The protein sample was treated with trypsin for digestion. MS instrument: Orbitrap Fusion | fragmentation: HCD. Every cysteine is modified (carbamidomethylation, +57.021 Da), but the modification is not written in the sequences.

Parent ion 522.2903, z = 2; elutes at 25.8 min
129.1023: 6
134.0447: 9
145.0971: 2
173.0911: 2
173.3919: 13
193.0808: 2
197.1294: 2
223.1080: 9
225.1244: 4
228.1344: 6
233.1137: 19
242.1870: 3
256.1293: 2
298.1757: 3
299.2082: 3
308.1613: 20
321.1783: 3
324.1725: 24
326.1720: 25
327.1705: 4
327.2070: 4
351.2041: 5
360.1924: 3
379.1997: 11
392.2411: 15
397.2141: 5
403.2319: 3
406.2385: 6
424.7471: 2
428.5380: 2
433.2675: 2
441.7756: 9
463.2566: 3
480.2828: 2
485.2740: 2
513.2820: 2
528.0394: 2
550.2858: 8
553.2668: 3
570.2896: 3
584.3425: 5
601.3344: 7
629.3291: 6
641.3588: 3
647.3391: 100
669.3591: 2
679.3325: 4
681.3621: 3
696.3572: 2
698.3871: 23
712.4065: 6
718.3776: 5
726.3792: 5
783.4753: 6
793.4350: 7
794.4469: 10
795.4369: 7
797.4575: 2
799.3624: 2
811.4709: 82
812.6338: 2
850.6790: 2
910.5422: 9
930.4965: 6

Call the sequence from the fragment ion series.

The precursor ion at m/z 522.2903 carries charge 2+, so its neutral mass is 1042.566 Da.

Take water plus a proton (19.018) as the start and read the y series from the C-terminus:
y1 134.0447: +115.0269 = D
y2 233.1137: +99.0690 = V
y ion 930.4965: +697.3828 = an open gap
Last y ion to MH+: 113.08 = L/I

Beginning at a proton (1.007), read the b ions from the N-terminus:
b2 242.1870: +241.1797 = a gap that could be K + L/I
b4 485.2740: +243.0870 = a gap that could be D + Q, or E + N, or G + W
b5 584.3425: +99.0685 = V
b6 641.3588: +57.0163 = G
b7 698.3871: +57.0283 = G
b8 811.4709: +113.0838 = L/I
b9 910.5422: +99.0713 = V
The whole peptide (MH+ - H2O) lies 115.02 above the last b ion, matching D

The complement of y 930.4965 lies 128.10 from b 242.1870: K

So far the sequence reads LK[243.0870 Da]VGGLVD, with masses in place of the unread parts. Any L could be I.

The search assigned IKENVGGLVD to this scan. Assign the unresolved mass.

- EN: calculated 243.086, observed 243.0870
The peptide's calculated mass is 1042.566 Da.

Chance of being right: 0.99
Fragment ions:
134.0447 y1
233.1137 y2
930.4965 y9
242.1870 b2
485.2740 b4
584.3425 b5
641.3588 b6
698.3871 b7
811.4709 b8
406.2385 b8^2
910.5422 b9
681.3621 b7-NH3
794.4469 b8-NH3
783.4753 a8
513.2820 p-H2O^2
228.1344 GGL internal